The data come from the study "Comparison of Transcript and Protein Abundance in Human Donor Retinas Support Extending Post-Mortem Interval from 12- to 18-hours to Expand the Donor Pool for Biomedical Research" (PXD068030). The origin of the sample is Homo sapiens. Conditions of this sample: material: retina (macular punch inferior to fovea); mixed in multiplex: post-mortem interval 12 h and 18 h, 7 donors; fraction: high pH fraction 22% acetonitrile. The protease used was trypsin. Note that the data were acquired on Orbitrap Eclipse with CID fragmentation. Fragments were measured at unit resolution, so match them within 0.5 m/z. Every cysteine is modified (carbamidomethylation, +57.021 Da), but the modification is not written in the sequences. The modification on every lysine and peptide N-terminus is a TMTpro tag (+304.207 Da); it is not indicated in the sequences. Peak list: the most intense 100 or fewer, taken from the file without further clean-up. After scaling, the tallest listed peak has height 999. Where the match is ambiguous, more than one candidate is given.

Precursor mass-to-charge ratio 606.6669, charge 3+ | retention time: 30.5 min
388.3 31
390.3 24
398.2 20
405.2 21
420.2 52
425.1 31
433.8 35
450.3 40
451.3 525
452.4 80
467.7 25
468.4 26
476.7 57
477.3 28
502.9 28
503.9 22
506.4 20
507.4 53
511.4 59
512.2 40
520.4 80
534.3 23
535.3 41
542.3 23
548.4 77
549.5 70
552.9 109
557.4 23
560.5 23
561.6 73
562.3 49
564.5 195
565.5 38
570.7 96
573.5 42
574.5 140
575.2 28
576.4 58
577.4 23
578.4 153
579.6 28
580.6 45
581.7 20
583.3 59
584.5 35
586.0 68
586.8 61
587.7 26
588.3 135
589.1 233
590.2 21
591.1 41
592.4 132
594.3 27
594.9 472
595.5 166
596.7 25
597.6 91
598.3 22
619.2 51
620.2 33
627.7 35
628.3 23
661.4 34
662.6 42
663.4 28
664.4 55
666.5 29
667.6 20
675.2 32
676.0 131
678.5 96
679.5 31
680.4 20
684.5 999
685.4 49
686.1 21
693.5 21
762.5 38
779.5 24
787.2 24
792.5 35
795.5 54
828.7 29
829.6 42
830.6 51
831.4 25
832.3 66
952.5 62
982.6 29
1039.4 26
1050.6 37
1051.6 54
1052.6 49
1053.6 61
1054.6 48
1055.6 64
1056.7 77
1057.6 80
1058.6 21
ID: SSNSDR[Deamidated]STNLK, 0.85
Theoretical neutral mass: 1816.9776 Da | Error: +0.7 ppm | Share of listed intensity explained: 33% | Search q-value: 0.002 | Protein: Scaffold attachment factor B1 (SAFB, Q15424) | Residues: 504-514 | Protein's organism: Homo sapiens | Neutral mass: 1816.979 Da | Order not fixed by the main ion series: S1-D5
Fragment matches:
- 451.3: y1+
- 452.4: y1+ iso1
- 520.4: b7++
- 564.5: y2+
- 565.5: y2+ iso1
- 570.7: b8++
- 678.5: y3+
- 679.5: y3+ iso1
- 684.5: b10++
- 779.5: y4+
- 795.5: b5+
- 952.5: b6+
- 1039.4: b7+